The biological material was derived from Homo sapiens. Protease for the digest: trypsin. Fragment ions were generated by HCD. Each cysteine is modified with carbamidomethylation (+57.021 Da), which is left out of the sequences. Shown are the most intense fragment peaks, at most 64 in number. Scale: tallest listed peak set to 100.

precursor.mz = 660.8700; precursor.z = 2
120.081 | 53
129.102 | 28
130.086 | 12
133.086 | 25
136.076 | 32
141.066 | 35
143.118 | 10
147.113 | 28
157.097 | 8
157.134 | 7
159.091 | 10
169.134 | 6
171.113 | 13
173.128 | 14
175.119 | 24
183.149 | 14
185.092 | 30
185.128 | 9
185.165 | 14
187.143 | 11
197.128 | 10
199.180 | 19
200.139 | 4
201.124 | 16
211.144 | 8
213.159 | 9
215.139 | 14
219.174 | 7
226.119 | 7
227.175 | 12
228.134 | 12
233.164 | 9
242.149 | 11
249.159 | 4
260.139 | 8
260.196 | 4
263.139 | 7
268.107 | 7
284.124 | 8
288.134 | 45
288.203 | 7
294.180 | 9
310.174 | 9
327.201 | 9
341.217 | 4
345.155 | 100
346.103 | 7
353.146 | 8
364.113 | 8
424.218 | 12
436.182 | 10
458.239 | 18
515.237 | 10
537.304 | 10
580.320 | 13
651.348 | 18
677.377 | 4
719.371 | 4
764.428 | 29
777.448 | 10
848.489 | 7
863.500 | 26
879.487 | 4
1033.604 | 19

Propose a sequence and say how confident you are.
(carb)-PFGLVINLNYK [0.90]

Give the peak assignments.
345.155 is b3, 120.081 is imm. F, 288.134 is b2, 141.066 is b1, 136.076 is imm. Y, 764.428 is y6, 129.102 is y1-H2O, 147.113 is y1, 863.500 is y7, 1033.604 is y9, 458.239 is b4, 651.348 is y5, 185.165 is int LV-CO, 171.113 is int GL, 424.218 is y3, 228.134 is int IN, 130.086 is y1-NH3, 537.304 is y4, 143.118 is int GL-CO, 327.201 is int VIN, 213.159 is int LV, 310.174 is y2, 260.139 is a2, 200.139 is int IN-CO, 341.217 is int INL

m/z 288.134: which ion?
m/z 288.134 is identified as b2, representing the first 2 residues (PF), charge 1+.

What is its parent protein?
Translocon-associated protein subunit alpha (SSR1, P43307), residues 168 to 178.

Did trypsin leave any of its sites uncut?
None present.